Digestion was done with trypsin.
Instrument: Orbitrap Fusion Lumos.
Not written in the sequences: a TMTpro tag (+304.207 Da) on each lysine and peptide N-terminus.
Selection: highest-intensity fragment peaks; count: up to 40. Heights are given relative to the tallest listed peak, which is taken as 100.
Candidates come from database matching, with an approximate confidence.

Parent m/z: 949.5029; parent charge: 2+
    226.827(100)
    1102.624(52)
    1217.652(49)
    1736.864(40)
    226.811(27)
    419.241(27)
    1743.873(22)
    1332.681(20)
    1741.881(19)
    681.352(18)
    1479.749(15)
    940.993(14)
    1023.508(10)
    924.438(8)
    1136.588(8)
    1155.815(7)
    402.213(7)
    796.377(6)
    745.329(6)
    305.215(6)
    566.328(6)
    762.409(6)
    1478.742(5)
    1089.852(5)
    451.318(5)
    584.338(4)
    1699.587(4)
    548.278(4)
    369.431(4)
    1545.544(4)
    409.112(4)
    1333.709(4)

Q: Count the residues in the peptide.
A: The peptide has 14 residues.

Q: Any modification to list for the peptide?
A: Yes (deamidation on N3).

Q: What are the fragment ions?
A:
- 419.241: y3 +PFR
- 548.278: y4 +E
- 762.409: y6 +TI
- 1102.624: y10
- 1217.652: y11 +D
- 1332.681: y12 +N(+0.98)
- 566.328: b2 +NF
- 681.352: b3 +N(+0.98)
- 796.377: b4 +D
- 924.438: b6 +GA
- 1023.508: b7 +V
- 1136.588: b8 +L
- 1479.749: b11 +TIE
- 402.213: y3-17
- 1333.709: b10-17
- 940.993: parent-17^2
- 305.215: intact tag

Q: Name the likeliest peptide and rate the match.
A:
* NFN(+0.98)DGAVLTIEPFR [99%]

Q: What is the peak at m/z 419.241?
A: Peak at m/z 419.241, assigned y3: the last 3 residues (PFR), charge 1+.

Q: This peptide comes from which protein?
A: Succinate dehydrogenase subunit B (sdhB, Q6MRP9), residues 95 to 108.

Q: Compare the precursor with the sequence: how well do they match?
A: A theoretical m/z of 949.5026 puts the error at +0.3 ppm.

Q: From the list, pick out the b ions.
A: b2, b3, b4, b6, b7, b8 and b11.